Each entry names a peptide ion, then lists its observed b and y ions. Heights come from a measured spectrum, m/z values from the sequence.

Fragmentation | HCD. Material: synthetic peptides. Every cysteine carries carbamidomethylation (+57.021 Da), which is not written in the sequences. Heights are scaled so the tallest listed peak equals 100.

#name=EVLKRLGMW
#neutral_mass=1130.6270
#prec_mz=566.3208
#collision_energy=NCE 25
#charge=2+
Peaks
> 205.097 33 y1
> 229.118 33 b2
> 452.265 100 y7++
> 501.799 33 y8++
> 662.344 33 y5
> 790.439 67 y6
> 903.523 100 y7

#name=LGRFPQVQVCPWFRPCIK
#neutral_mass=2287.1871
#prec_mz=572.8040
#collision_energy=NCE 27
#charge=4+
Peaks
> 147.113 18 y1
> 171.113 18 b2
> 260.197 8 y2
> 350.200 64 b6++
> 399.735 20 b7++
> 463.764 22 b8++
> 474.282 12 b4
> 530.607 11 y12+++
> 552.295 45 y8++
> 605.645 6 y14+++
> 632.310 51 y9++
> 673.381 5 y5
> 681.844 90 y10++
> 699.394 53 b6
> 714.701 6 b17+++
> 725.708 41 y17+++
> 745.873 100 y11++
> 795.408 62 y12++
> 798.462 18 b7
> 808.414 5 b13++
> 1103.582 20 y8
> 1263.613 6 y9

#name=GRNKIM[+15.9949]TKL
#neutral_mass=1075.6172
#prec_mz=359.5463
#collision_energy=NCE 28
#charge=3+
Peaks
> 132.102 49 y1
> 214.130 11 b2
> 228.638 5 b4++
> 260.197 27 y2
> 285.180 47 b5++
> 311.186 8 y5++
> 328.173 15 b3
> 358.697 7 b6++
> 361.245 15 y3
> 409.221 18 b7++
> 432.255 10 y7++
> 456.268 100 b4
> 473.269 48 b8++
> 508.280 26 y4
> 569.352 18 b5
> 621.364 8 y5
> 716.387 16 b6
> 817.435 5 b7

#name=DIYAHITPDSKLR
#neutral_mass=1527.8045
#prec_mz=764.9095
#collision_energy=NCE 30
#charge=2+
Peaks
> 175.119 22 y1
> 229.118 26 b2
> 392.182 39 b3
> 463.219 13 b4
> 503.330 38 y4
> 533.804 71 y9++
> 569.322 35 y10++
> 600.278 68 b5
> 650.854 48 y11++
> 707.396 18 y12++
> 713.362 34 b6
> 715.410 58 y6
> 814.409 20 b7
> 816.457 100 y7
> 929.541 89 y8
> 1066.600 47 y9
> 1137.637 21 y10

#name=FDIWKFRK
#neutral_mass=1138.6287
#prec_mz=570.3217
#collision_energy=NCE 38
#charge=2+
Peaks
> 147.113 100 y1
> 263.103 35 b2
> 376.187 9 b3
> 439.274 9 y6++
> 450.282 50 y3
> 578.377 53 y4
> 764.457 61 y5
> 877.541 23 y6
> 992.568 21 y7

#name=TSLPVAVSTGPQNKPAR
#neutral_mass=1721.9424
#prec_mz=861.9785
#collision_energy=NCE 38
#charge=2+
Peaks
> 175.119 17 y1
> 189.087 11 b2
> 246.156 2 y2
> 302.171 2 b3
> 343.209 24 y3
> 399.224 3 b4
> 434.243 2 y8++
> 471.304 7 y4
> 484.767 3 y9++
> 528.283 8 y10++
> 577.817 3 y11++
> 585.347 6 y5
> 613.336 10 y12++
> 711.397 13 y14++
> 810.458 20 y7
> 811.455 3 y16++
> 867.480 37 y8
> 968.527 32 y9
> 1055.559 100 y10
> 1154.628 49 y11
> 1225.665 48 y12
> 1324.733 14 y13
> 1421.786 32 y14

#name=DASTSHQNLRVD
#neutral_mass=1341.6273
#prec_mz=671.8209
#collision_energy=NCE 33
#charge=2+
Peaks
> 134.045 2 y1
> 187.071 52 b2
> 233.113 8 y2
> 274.103 22 b3
> 375.151 3 b4
> 389.214 32 y3
> 441.233 81 y7++
> 462.183 3 b5
> 484.749 51 y8++
> 502.298 21 y4
> 535.273 42 y9++
> 555.768 77 b10++
> 578.789 90 y10++
> 599.242 17 b6
> 605.302 38 b11++
> 614.307 68 y11++
> 616.341 58 y5
> 727.301 11 b7
> 744.400 100 y6
> 841.344 11 b8
> 881.459 76 y7
> 954.428 8 b9
> 968.491 65 y8
> 1069.538 27 y9
> 1156.571 17 y10

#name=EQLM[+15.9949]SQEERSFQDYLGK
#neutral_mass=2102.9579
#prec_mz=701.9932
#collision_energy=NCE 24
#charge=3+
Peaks
> 147.113 2 y1
> 204.134 9 y2
> 258.108 12 b2
> 317.218 2 y3
> 480.282 2 y4
> 557.288 7 y9++
> 595.309 6 y5
> 621.809 10 y10++
> 686.331 19 y11++
> 723.367 8 y6
> 750.360 12 y12++
> 793.876 100 y13++
> 867.394 59 y14++
> 870.436 2 y7
> 923.936 58 y15++
> 957.468 2 y8

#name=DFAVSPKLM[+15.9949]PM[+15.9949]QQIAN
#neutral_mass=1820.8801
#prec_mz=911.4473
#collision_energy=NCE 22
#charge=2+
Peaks
> 133.061 3 y1
> 263.103 14 b2
> 317.182 5 y3
> 334.140 61 b3
> 433.208 31 b4
> 445.241 9 y4
> 520.240 26 b5
> 573.299 10 y5
> 651.831 7 y11++
> 689.331 7 b12++
> 695.347 17 y12++
> 744.881 12 y13++
> 745.388 4 b7
> 753.360 83 b13++
> 780.400 6 y14++
> 809.902 100 b14++
> 817.387 35 y7
> 845.421 66 b15++
> 853.934 6 y15++
> 858.472 9 b8
> 1005.507 59 b9
> 1249.596 6 b11
> 1302.654 13 y11
> 1389.687 15 y12

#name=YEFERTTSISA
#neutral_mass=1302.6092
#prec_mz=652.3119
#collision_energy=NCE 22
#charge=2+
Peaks
> 177.087 89 y2
> 290.171 9 y3
> 293.113 35 b2
> 377.203 6 y4
> 440.182 4 b3
> 464.214 2 b7++
> 478.251 2 y5
> 506.259 4 y9++
> 507.730 16 b8++
> 564.272 26 b9++
> 569.224 3 b4
> 579.298 2 y6
> 607.788 52 b10++
> 725.325 4 b5
> 735.400 5 y7
> 826.373 4 b6
> 864.442 8 y8
> 927.421 16 b7
> 1011.511 44 y9
> 1014.453 40 b8
> 1127.537 100 b9
> 1140.553 4 y10
> 1214.569 2 b10

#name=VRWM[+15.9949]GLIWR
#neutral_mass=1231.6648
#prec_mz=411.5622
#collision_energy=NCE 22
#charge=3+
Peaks
> 175.119 6 y1
> 237.645 10 y3++
> 256.177 5 b2
> 295.149 7 b4++
> 323.660 17 b5++
> 361.198 39 y2
> 380.202 9 b6++
> 442.256 3 b3
> 474.282 100 y3
> 489.255 6 y7++
> 529.784 1 b8++
> 567.305 14 y8++
> 587.366 9 y4
> 589.292 5 b4
> 644.388 23 y5
> 646.313 46 b5
> 759.397 15 b6
> 872.481 1 b7

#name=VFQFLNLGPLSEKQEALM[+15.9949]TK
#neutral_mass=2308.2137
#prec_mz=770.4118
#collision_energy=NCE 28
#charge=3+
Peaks
> 147.113 33 y1
> 247.144 50 b2
> 375.203 56 b3
> 395.196 6 y3
> 522.271 11 b4
> 579.317 11 y5
> 590.798 6 y10++
> 635.355 17 b5
> 695.866 28 y12++
> 708.360 11 y6
> 724.377 94 y13++
> 749.398 22 b6
> 780.919 39 y14++
> 836.418 17 y7
> 837.940 89 y15++
> 862.482 17 b7
> 894.482 72 y16++
> 968.016 100 y17++
> 1032.046 56 y18++
> 1093.556 17 y9
> 1105.580 6 y19++
> 1293.672 17 y11

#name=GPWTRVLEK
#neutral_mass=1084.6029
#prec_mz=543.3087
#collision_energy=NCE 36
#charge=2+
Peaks
> 147.113 78 y1
> 155.081 49 b2
> 276.155 30 y2
> 299.658 7 b5++
> 341.161 10 b3
> 349.193 7 b6++
> 389.239 13 y3
> 405.735 1 b7++
> 442.208 1 b4
> 466.272 5 y7++
> 470.256 2 b8++
> 488.308 7 y4
> 514.798 31 y8++
> 598.310 41 b5
> 644.409 17 y5
> 697.378 36 b6
> 745.457 79 y6
> 810.462 56 b7
> 931.536 100 y7
> 939.505 73 b8

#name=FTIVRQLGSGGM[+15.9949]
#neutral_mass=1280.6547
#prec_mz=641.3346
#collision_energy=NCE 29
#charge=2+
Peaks
> 166.053 100 y1
> 223.075 60 y2
> 249.123 36 b2
> 280.096 54 y3
> 362.207 10 b3
> 367.128 32 y4
> 424.150 56 y5
> 517.277 8 y10++
> 537.234 13 y6
> 558.812 7 b11++
> 617.377 20 b5
> 665.292 8 y7
> 745.436 26 b6
> 821.393 55 y8
> 858.520 84 b7
> 915.541 34 b8
> 920.462 58 y9
> 1002.573 37 b9
> 1033.546 49 y10
> 1059.595 31 b10
> 1116.616 45 b11
> 1134.594 8 y11